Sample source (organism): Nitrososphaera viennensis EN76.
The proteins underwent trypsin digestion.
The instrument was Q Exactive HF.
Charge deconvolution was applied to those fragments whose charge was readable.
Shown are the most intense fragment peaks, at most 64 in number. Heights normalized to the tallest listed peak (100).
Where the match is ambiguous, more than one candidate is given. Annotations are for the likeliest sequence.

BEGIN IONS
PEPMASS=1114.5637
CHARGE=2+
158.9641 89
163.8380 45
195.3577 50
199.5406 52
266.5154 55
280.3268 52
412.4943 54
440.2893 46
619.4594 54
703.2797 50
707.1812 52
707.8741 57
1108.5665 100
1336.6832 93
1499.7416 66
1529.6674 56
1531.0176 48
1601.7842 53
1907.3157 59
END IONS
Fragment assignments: y(10) = 1108.5665 | y(12) = 1336.6832 | y(13) = 1499.7416
Best candidate: LTIDGQTYDINYQITGGSLR
Est. probability: 60%